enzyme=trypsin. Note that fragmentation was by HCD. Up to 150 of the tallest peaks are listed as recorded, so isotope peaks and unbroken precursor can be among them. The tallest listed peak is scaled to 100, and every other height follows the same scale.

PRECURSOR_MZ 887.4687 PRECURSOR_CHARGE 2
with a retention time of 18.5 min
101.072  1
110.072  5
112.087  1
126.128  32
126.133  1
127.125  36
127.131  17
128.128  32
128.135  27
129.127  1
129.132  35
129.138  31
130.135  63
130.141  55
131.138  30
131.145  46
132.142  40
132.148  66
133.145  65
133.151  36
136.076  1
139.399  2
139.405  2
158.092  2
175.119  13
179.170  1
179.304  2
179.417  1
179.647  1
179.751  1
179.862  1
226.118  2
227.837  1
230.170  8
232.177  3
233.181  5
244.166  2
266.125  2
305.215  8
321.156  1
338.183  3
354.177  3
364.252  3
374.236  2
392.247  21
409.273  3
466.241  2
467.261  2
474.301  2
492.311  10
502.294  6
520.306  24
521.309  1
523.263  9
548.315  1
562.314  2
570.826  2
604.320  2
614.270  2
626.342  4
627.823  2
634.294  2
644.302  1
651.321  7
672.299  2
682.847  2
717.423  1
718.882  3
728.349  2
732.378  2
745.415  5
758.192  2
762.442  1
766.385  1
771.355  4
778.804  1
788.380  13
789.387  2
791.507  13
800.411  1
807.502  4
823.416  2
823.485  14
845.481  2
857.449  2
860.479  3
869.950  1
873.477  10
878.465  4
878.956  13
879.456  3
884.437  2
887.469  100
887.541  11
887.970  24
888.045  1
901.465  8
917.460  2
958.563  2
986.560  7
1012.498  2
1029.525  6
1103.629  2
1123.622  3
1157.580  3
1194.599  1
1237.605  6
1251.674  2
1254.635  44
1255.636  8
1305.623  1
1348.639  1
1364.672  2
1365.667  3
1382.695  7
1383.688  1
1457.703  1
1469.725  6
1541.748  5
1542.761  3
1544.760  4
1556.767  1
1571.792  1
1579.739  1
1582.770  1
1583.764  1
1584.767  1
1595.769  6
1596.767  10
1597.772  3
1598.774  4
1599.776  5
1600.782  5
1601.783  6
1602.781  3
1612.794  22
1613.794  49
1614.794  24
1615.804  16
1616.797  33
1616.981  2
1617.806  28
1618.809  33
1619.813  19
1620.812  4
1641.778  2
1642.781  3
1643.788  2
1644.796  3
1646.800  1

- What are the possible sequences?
  - [+304.2071]-SQPQQLHQGQYR: 99%

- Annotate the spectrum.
  101.07 -> imm(Q); 110.07 -> imm(H); 112.09 -> imm(R-NH3); 126.13 -> reporter ion; 126.13 -> reporter ion; 127.13 -> reporter ion; 127.13 -> reporter ion; 128.13 -> reporter ion; 128.14 -> reporter ion; 129.13 -> reporter ion; 129.13 -> reporter ion; 129.14 -> reporter ion; 130.14 -> reporter ion; 130.14 -> reporter ion; 131.14 -> reporter ion; 131.15 -> reporter ion; 132.14 -> reporter ion; 132.15 -> reporter ion; 133.15 -> reporter ion; 133.15 -> reporter ion; 136.08 -> imm(Y); 158.09 -> y1-NH3; 175.12 -> y1; 226.12 -> int QP; 266.13 -> int HQ; 305.22 -> intact tag; 321.16 -> y2-NH3; 338.18 -> y2; 354.18 -> int QPQ; 364.25 -> a1; 392.25 -> b1; 466.24 -> y3; 467.26 -> int PQQL; 492.31 -> a2; 502.29 -> b2-H2O; 520.31 -> b2; 521.31 -> b2+i; 523.26 -> y4; 562.31 -> b7²⁺; 604.32 -> int PQQLH; 626.34 -> b8²⁺; 627.82 -> y10²⁺; 634.29 -> y5-NH3; 651.32 -> y5; 717.42 -> a4; 718.88 -> b10²⁺; 732.38 -> int PQQLHQ; 745.42 -> b4; 771.36 -> y6-NH3; 788.38 -> y6; 789.39 -> y6+i; 800.41 -> b11²⁺; 845.48 -> a5; 873.48 -> b5; 878.47 -> p-H2O²⁺; 878.96 -> p-NH3²⁺; 879.46 -> p-NH3²⁺+i; 884.44 -> y7-NH3; 887.47 -> p²⁺; 887.97 -> p²⁺+i; 901.47 -> y7; 958.56 -> a6; 986.56 -> b6; 1012.50 -> y8-NH3; 1029.53 -> y8; 1123.62 -> b7; 1157.58 -> y9; 1237.61 -> y10-NH3; 1251.67 -> b8; 1254.64 -> y10; 1255.64 -> y10+i; 1365.67 -> y11-NH3; 1382.70 -> y11; 1383.69 -> y11+i

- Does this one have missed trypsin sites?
  Missed cleavages: none.

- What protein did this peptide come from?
  Tudor domain-containing protein 3 (TDRD3, Q9H7E2, Homo sapiens), residues 291 to 302.

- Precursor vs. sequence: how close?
  Computed m/z 887.4694, giving -0.8 ppm error.